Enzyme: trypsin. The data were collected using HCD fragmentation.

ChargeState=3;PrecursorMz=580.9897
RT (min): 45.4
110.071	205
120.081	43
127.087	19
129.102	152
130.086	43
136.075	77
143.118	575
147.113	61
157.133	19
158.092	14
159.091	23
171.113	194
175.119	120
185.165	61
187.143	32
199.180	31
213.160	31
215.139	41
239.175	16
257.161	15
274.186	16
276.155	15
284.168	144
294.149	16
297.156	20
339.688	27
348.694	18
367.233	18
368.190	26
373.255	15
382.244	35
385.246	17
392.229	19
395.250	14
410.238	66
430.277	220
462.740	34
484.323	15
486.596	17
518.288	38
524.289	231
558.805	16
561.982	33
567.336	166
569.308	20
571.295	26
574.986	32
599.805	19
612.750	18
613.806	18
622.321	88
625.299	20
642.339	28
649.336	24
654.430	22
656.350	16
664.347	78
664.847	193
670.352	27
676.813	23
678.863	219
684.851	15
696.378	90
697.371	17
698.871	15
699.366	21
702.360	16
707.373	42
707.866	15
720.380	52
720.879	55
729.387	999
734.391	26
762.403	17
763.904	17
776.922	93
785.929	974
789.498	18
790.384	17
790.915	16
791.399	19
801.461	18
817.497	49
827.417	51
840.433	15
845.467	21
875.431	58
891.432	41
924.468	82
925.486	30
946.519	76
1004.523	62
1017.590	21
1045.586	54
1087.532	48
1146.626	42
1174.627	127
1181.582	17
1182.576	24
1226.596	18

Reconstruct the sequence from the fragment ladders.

Neutral mass 1739.947 Da (precursor m/z 580.9897, 3+).

Series: y; read from: C-terminus; start: water plus a proton (19.018):
y1 175.119: +156.101 = R
y2 274.186: +99.067 = V
y3 373.255: +99.069 = V
y4 430.277: +57.022 = G
y5 567.336: +137.059 = H
y6 696.378: +129.042 = E
y7 827.417: +131.039 = M
y8 924.468: +97.051 = P
y9 1087.532: +163.064 = Y
Spacing between the final y ion and MH+: 653.42 = unidentified residues

b ions read from the N-terminal end; the starting point is a proton (1.007):
b2 171.113: +170.106 = a gap consistent with A + V, or G + L/I
b4 385.246: +214.133 = a gap consistent with L/I + T
b6 654.430: +269.184 = a gap consistent with L/I + R
b7 817.497: +163.067 = Y
b9 1045.586: +228.089 = a gap consistent with M + P, or N + N
b10 1174.627: +129.041 = E

Together the steps give {170.106}{214.133}{269.184}YPMEHGVVR, with each open stretch written as its mass.

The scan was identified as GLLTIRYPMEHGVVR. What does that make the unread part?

GL accounts for the 170.106 gap (calc. 170.106).
LT accounts for the 214.133 gap (calc. 214.132).
IR accounts for the 269.184 gap (calc. 269.185).
The whole peptide comes to 1739.950 Da, against 1739.947 measured.

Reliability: 99%
Peak annotations:
imm H	110.071
imm Y	136.075
a2	143.118
y1-NH3	158.092
b2	171.113
y1	175.119
LT-CO internal	187.143
LT internal	215.139
y2-NH3	257.161
y2	274.186
y5²⁺	284.168
y6-H2O²⁺	339.688
y6²⁺	348.694
b4-H2O	367.233
y3	373.255
b4	385.246
y4	430.277
y8²⁺	462.740
LTIR internal	484.323
y12³⁺	486.596
y13³⁺	524.289
y14³⁺	561.982
y5	567.336
parent-H2O³⁺	574.986
y10-NH3²⁺	613.806
y10²⁺	622.321
b6	654.430
b11²⁺	656.350
y11-NH3²⁺	670.352
y11²⁺	678.863
b12²⁺	684.851
y6	696.378
y12-H2O²⁺	720.380
y12-NH3²⁺	720.879
y12²⁺	729.387
b13²⁺	734.391
y13-H2O²⁺	776.922
y13²⁺	785.929
a7	789.498
b7	817.497
y7	827.417
y8	924.468
a9	1017.590
b9	1045.586
y9	1087.532
a10	1146.626
b10	1174.627